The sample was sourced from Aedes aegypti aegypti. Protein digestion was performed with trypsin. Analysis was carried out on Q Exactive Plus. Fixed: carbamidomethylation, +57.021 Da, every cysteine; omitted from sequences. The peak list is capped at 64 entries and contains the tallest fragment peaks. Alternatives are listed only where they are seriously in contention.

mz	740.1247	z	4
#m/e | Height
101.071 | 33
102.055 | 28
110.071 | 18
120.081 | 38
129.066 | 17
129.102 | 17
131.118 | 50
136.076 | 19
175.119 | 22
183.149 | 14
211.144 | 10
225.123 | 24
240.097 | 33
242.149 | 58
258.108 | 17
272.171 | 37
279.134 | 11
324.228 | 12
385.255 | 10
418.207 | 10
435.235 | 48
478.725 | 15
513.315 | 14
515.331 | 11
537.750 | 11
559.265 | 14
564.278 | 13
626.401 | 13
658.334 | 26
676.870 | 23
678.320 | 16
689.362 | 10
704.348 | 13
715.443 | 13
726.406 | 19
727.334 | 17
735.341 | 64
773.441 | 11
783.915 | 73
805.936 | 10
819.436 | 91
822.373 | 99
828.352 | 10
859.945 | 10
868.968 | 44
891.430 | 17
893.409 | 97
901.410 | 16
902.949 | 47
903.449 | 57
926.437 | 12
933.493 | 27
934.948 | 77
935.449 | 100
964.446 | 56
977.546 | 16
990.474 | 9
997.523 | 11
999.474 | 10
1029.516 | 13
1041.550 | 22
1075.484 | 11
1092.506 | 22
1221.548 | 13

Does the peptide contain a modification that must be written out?
No, there is none to report.

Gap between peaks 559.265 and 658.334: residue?
gap=99.069; residue=valine (V); residue mass=99.068

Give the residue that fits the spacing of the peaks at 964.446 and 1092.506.
The gap comes to 128.060. The residue that fits is glutamine (Q), residue mass 128.059.

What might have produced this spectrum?
1. KGNCVVNEKPILVDAVEQAASGNEPYR [near certain]

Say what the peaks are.
101.071 is Imm-Q; 102.055 is Imm-E; 136.076 is Imm-Y; 175.119 is y1; 183.149 is int. PI-CO; 211.144 is int. PI; 240.097 is int. EQ-H2O; 258.108 is int. EQ; 272.171 is a3; 324.228 is int. PIL; 418.207 is y3-NH3; 435.235 is y3; 537.750 is y10-H2O++; 559.265 is b5; 564.278 is y4; 658.334 is b6; 676.870 is b12++; 678.320 is y5; 726.406 is b13++; 735.341 is y6; 783.915 is b14++; 819.436 is b15++; 822.373 is y7; 868.968 is b16++; 893.409 is y8; 933.493 is b17++; 964.446 is y9; 997.523 is b18++; 1029.516 is b9; 1075.484 is y10-NH3; 1092.506 is y10; 1221.548 is y11